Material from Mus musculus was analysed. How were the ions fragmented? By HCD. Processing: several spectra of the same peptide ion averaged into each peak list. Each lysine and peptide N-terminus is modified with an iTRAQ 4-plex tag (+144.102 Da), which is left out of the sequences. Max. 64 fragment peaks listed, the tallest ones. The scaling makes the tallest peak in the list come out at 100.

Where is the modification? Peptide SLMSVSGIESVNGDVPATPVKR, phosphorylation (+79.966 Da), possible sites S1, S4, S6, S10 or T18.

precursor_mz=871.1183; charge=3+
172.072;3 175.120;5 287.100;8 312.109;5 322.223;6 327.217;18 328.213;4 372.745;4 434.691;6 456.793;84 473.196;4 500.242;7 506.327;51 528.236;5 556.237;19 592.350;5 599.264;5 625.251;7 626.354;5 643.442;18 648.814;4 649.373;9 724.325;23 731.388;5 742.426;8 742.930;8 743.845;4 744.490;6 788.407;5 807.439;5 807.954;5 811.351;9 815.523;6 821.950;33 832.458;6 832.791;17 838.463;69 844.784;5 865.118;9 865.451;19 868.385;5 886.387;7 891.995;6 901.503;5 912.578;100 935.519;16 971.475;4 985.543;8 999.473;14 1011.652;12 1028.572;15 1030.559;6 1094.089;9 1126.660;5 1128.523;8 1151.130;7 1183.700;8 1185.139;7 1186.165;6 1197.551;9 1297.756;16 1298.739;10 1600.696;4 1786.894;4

Result: site S1, S[Phospho]LMSVSGIESVNGDVPATPVKR. The ions b3 at 556.237, y19^2 at 1028.572 and y20^2 at 1094.089 fit S1 and not S4. Evidence: b3 at 556.237, y17^2 at 935.519 and y19^2 at 1028.572. Fits S1. Does not fit S6. A fit to b3 at 556.237, y17^2 at 935.519 and y19^2 at 1028.572 is obtained with S1 and not with S10.

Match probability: 99%
Assigned peaks:
| m/z | ion |
|---|---|
| 172.072 | internal NG |
| 175.120 | y1 |
| 287.100 | internal NGD |
| 312.109 | b1 |
| 322.223 | y4^2 |
| 327.217 | b2-98 |
| 372.745 | y5^2 |
| 456.793 | y7^2 |
| 506.327 | y8^2 |
| 528.236 | a3 |
| 556.237 | b3 |
| 592.350 | y10^2 |
| 625.251 | b4-18 |
| 643.442 | y4 |
| 649.373 | y11^2 |
| 724.325 | b5-18 |
| 731.388 | b6-98 |
| 742.426 | y13^2 |
| 742.930 | y13^2 13C |
| 744.490 | y5 |
| 788.407 | b7-98 |
| 811.351 | b6-18 |
| 815.523 | y6 |
| 838.463 | prec-98^3 |
| 865.118 | prec-18^3 |
| 865.451 | prec-17^3 |
| 868.385 | b7-18 |
| 886.387 | b7 |
| 891.995 | y16^2 |
| 901.503 | b8-98 |
| 912.578 | y7 |
| 935.519 | y17^2 |
| 971.475 | a8 |
| 999.473 | b8 |
| 1011.652 | y8 |
| 1028.572 | y19^2 |
| 1030.559 | b9-98 |
| 1094.089 | y20^2 |
| 1126.660 | y9 |
| 1128.523 | b9 |
| 1183.700 | y10 |
| 1197.551 | b10-18 |
| 1297.756 | y11 |
| 1298.739 | y11 13C |
| 1600.696 | b14 |